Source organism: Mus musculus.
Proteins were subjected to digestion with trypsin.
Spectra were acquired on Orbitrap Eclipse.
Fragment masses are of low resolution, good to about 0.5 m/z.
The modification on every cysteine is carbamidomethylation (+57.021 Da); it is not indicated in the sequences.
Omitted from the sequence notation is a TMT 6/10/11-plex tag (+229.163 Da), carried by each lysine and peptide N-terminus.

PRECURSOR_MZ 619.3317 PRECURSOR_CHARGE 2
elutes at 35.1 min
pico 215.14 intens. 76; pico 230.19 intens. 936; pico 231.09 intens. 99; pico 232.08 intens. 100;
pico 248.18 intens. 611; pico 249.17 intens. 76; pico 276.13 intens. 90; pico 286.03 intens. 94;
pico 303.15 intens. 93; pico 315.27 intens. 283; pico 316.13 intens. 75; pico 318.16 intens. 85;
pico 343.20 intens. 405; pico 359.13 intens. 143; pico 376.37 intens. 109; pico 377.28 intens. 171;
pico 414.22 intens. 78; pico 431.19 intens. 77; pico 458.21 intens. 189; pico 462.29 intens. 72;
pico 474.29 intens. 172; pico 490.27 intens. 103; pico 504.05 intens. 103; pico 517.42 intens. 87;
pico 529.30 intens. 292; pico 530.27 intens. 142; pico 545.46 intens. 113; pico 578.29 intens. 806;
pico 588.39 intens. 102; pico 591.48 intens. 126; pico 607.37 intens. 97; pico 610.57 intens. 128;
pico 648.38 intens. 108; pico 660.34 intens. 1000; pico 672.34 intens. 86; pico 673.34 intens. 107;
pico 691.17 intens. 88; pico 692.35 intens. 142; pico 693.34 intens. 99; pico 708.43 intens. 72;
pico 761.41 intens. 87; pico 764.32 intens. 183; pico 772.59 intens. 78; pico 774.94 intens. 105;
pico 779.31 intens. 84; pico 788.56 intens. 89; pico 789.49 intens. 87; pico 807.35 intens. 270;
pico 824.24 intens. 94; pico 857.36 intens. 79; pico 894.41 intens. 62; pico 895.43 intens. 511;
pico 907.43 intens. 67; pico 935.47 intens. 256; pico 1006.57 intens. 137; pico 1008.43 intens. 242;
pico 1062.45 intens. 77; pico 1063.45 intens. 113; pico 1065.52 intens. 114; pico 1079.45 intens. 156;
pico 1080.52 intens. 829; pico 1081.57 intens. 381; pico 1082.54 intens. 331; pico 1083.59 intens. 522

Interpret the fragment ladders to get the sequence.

The precursor ion at m/z 619.3317 carries charge 2+, so its neutral mass is 1236.649 Da.

The y series is read from the C-terminus and starts from water plus a proton (19.018):
y2 232.08: +213.06 = a mass that would fit G + R, or N + V
y3 303.15: +71.07 = A
y4 431.19: +128.04 = Q
y5 578.29: +147.10 = F
y6 693.34: +115.05 = D
y7 764.32: +70.98 = A
y8 895.43: +131.11 = M
From the end of the y ladder to the whole peptide (MH+): 342.23 = L/I with the terminal +229.16

From the N-terminus, the b series, with one proton (1.007) as its origin:
b1 343.20: +342.19 = L/I with the terminal +229.16
b2 474.29: +131.09 = M
b3 545.46: +71.17 = A
b4 660.34: +114.88 = D
b5 807.35: +147.01 = F
b6 935.47: +128.12 = Q
b7 1006.57: +71.10 = A
b8 1063.45: +56.88 = G
The gap from the last b ion to the whole peptide (MH+, less water) is 156.20, which corresponds to R

Result: LMADFQAGR, 1236.649 Da (calculated). The masses do not tell L from I, so that choice is not read from the ladders.

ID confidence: very strong, 99%
Assigned peaks:
* 660.34 = b4
* 578.29 = y5
* 895.43 = y8
* 343.20 = b1
* 315.27 = a1
* 807.35 = b5
* 935.47 = b6
* 764.32 = y7
* 474.29 = b2
* 1006.57 = b7
* 610.57 = precursor-H2O²⁺
* 545.46 = b3
* 1063.45 = b8
* 232.08 = y2
* 693.34 = y6
* 303.15 = y3
* 517.42 = a3
* 414.22 = y4-NH3
* 431.19 = y4
* 215.14 = y2-NH3
* 907.43 = a6